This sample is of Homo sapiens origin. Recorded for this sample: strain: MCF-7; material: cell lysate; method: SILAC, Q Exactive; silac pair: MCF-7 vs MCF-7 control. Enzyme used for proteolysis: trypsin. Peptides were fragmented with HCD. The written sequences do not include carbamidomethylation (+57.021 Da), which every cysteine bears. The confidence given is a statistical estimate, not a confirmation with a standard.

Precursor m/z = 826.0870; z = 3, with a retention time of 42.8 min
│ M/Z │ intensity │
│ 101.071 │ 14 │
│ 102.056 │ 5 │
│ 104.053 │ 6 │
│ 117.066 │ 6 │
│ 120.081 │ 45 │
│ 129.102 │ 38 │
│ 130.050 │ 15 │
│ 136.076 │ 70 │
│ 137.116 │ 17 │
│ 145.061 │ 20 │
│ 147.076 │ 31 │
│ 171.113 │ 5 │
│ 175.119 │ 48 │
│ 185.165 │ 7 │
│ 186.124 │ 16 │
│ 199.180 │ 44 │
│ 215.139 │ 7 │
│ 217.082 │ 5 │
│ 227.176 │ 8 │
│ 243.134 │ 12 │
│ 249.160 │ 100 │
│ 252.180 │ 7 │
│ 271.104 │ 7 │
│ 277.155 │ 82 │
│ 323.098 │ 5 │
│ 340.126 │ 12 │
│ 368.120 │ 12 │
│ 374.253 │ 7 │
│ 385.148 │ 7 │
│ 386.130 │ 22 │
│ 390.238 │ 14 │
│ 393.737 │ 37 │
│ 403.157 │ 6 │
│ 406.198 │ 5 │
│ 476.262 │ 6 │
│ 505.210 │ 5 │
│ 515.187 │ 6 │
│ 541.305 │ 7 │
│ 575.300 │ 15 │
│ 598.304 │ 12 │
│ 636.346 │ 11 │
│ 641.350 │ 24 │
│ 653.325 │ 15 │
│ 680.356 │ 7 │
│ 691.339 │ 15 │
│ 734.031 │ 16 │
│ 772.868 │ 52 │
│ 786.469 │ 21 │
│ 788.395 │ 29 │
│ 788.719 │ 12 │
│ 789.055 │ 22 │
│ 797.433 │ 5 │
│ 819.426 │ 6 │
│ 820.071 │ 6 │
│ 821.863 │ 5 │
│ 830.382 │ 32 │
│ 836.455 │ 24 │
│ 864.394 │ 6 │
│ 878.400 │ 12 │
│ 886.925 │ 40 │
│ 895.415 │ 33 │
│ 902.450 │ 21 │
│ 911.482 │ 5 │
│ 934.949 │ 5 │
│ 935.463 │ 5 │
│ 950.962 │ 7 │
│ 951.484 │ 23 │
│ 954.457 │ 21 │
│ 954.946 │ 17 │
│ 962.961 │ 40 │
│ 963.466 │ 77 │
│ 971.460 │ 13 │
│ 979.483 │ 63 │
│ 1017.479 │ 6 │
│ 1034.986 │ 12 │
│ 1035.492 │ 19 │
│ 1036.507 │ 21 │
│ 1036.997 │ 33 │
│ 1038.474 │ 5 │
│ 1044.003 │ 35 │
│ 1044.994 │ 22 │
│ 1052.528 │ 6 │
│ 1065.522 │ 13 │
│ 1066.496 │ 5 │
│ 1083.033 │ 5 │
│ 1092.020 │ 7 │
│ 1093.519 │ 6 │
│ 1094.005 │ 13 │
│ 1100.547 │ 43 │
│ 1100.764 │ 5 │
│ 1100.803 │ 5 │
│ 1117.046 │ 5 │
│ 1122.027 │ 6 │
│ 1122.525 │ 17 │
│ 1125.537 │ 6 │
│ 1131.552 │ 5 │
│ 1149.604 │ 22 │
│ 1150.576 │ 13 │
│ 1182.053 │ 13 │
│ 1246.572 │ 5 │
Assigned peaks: 175.119 = y1, 786.469 = y6, 393.737 = y6(2+), 598.304 = y9(2+), 691.339 = y11(2+), 772.868 = y12(2+), 830.382 = y13(2+), 886.925 = y14(2+), 950.962 = y15(2+), 979.483 = y16(2+), 1044.003 = y17(2+), 1100.547 = y18(2+), 734.031 = y18(3+), 277.155 = b2, 390.238 = b3, 641.350 = y5-NH3, 821.863 = y13-NH3(2+), 1035.492 = y17-NH3(2+), 249.160 = a2, 820.071 = prec-H2O(3+), 186.124 = int. GK, 215.139 = int. LE-CO, 243.134 = int. LE, 406.198 = int. YLE, 102.056 = immonium E, 104.053 = immonium M, 136.076 = immonium Y
Ranking: {"IYLEGKIDYGEYMDKNNVRR": "confident, 99%"}
Mods: none | Molecular formula: C109H170N30O34S | Calculated mass: 2475.2216 Da | Error: +7.1 ppm | Source protein: Single-stranded DNA-binding protein, mitochondrial (SSBP1, Q04837) | Protein positions: 108-127 | Order not shown by the fragments: I1-Y2, G10-E11, Y12-D14, K15-R19